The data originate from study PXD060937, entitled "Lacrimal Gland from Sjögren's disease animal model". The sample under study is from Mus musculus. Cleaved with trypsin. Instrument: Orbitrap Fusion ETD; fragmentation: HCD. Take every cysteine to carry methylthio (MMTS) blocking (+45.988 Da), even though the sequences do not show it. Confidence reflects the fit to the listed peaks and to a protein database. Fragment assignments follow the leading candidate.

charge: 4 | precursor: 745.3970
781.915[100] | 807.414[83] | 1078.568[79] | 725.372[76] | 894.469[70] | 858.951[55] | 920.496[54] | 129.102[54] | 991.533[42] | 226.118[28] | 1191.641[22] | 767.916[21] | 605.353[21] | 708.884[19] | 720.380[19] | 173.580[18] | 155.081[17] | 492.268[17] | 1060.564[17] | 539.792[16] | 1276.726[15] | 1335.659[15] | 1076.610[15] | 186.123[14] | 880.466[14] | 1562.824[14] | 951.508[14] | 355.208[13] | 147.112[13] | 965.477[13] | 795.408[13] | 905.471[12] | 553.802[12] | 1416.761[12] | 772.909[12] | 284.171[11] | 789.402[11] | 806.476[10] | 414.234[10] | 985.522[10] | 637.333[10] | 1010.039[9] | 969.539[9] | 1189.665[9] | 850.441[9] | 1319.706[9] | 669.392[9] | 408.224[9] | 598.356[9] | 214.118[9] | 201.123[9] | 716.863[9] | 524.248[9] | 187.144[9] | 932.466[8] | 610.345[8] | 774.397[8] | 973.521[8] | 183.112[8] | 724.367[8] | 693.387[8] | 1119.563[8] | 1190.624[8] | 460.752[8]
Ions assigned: 147.112 -> y(1); 284.171 -> y(2); 355.208 -> y(3); 492.268 -> y(4); 605.353 -> y(5); 720.380 -> y(6); 807.414 -> y(7); 920.496 -> y(8); 460.752 -> y(8)++; 991.533 -> y(9); 1078.568 -> y(10); 1191.641 -> y(11); 1319.706 -> y(13); 1416.761 -> y(14); 708.884 -> y(14)++; 969.539 -> b(11); 553.802 -> b(12)++; 610.345 -> b(13)++; 725.372 -> b(15)++; 1562.824 -> b(16); 781.915 -> b(16)++; 858.951 -> b(18)++; 894.469 -> b(19)++; 129.102 -> y(1)-H2O; 789.402 -> y(7)-H2O; 973.521 -> y(9)-H2O; 1060.564 -> y(10)-H2O; 716.863 -> b(15)-NH3++; 772.909 -> b(16)-H2O++; 850.441 -> b(18)-NH3++; 985.522 -> b(21)-H2O++; 155.081 -> internal PG; 183.112 -> internal LS-H2O; 201.123 -> internal LS; 226.118 -> internal PGA
Sequences that fit:
  KIADALASAAGHLDDLPGALSALSDLHAHK [99%]
Mods: none
Precursor mass error: -1.1 ppm
Intensity explained: 74%
Bonds covered: 18 of 29
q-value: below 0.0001
Neutral mass: 2977.559 Da
Residues the ladder does not order: K1-G11
Another precursor seems to contribute: NVSLGNVLAVAYAAK [z=2] - 214.118 -> b(2); 414.234 -> b(4); 806.476 -> y(8); 1076.610 -> y(11); 1276.726 -> y(13)